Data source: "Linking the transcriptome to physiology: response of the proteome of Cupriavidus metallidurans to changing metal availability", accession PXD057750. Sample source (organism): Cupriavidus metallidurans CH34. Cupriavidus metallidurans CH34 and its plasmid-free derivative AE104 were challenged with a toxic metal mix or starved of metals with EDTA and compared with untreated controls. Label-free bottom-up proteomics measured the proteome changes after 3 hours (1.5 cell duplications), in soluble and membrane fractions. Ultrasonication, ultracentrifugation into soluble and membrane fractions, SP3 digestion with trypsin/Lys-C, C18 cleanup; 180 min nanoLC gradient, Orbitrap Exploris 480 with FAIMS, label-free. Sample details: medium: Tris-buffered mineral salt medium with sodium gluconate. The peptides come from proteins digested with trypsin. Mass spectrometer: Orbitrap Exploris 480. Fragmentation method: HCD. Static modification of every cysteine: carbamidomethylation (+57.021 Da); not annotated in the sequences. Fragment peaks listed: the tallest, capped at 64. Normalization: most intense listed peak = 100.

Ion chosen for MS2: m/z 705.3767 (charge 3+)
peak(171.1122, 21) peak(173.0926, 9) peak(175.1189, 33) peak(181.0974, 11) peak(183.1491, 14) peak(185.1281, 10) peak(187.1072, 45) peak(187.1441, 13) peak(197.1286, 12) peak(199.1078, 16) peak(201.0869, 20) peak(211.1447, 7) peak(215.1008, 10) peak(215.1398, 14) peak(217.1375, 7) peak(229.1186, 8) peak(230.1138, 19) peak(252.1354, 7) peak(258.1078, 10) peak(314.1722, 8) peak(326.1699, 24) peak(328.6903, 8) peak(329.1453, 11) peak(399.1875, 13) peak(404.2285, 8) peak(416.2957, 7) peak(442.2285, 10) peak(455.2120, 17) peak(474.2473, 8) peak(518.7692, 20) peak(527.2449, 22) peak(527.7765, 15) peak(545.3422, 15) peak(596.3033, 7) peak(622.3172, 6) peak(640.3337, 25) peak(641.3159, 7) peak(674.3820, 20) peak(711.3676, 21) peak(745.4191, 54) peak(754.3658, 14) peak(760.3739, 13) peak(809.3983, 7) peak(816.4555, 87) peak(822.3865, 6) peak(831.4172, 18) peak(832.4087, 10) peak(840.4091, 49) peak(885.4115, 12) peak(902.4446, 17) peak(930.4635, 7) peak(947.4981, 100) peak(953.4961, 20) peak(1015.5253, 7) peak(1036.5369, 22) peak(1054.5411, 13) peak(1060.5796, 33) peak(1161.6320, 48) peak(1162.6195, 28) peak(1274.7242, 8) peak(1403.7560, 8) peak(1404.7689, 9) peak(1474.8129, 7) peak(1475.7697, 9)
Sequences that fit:
  PTAEQLAEITIMAAEELKR - secure
Elemental formula: C91H156N24O31S; Calculated mass: 2113.1089 Da; Precursor mass error: -0.3 ppm; Share of listed intensity explained: 71%; Bond coverage: 15 of 18; From protein: Fused malic enzyme oxidoreductase phosphotransacetylase (maeB1, Q1LIV8); Protein positions: 707-725; Organism: Cupriavidus metallidurans
Peak identities: y1 (175.1189); y3 (416.2957); y4 (545.3422); y5 (674.3820); y6 (745.4191); y7 (816.4555); y8 (947.4981); y8++ (474.2473); y9 (1060.5796); y10 (1161.6320); y11 (1274.7242); y12 (1403.7560); b2 (199.1078); b4 (399.1875); b5 (527.2449); b6 (640.3337); b7 (711.3676); b8 (840.4091); b9 (953.4961); b10 (1054.5411); y5-H2O++ (328.6903); y8-NH3 (930.4635); b2-H2O (181.0974); b3-H2O (252.1354); b6-H2O (622.3172); b10-H2O (1036.5369); a2 (171.1122); int TA (173.0926); int LA (185.1281); int IT-CO (187.1441); int IT-H2O (197.1286); int AE (201.0869); int IT (215.1398); int EQ-CO (230.1138); int EQ (258.1078); int LAE (314.1722); int AEQ (329.1453); int AEQL (442.2285); y12 13C (1404.7689)